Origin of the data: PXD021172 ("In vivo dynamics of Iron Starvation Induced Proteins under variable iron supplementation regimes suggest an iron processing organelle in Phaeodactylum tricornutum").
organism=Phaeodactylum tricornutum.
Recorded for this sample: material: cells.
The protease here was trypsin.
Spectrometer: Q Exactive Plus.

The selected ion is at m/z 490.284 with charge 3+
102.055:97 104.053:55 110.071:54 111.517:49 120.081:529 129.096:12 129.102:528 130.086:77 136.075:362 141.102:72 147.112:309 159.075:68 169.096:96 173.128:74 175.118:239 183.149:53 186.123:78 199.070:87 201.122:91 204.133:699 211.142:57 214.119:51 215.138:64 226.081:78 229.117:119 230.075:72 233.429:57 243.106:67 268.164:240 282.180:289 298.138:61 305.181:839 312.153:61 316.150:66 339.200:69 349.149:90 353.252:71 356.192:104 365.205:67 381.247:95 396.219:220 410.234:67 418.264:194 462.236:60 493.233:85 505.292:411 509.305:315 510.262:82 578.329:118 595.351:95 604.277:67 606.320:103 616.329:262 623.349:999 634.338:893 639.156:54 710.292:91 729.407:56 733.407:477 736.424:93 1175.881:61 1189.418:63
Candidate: IPAVQNLVESLTGK [99%]
Mods: none; Elemental formula: C65H113N17O21; Theoretical neutral mass: 1467.8297 Da; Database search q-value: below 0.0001; Taxon: Phaeodactylum tricornutum; Neutral mass: 1467.830 Da; Stretches of unproven order: I1-P2
Identified fragments:
623.349: b(6)
634.338: y(6)
305.181: y(3)
204.133: y(2)
129.102: y(1)-H2O
733.407: y(7)
505.292: y(5)
509.305: b(5)
147.112: y(1)
282.180: b(3)
616.329: y(6)-H2O
268.164: internal PAV
396.219: internal PAVQ
418.264: y(4)
229.117: internal VE
356.192: internal QNL
606.320: b(6)-NH3
102.055: imm(E)
169.096: internal PA
595.351: a(6)
381.247: b(4)
201.122: y(4)-NH3²⁺
510.262: internal PAVQN
186.123: y(2)-H2O
130.086: y(1)-NH3
141.102: internal PA-CO
353.252: a(4)
159.075: internal TG
243.106: internal QN
316.150: internal VES
215.138: internal LT
298.138: internal VES-H2O
211.142: b(2)
183.149: a(2)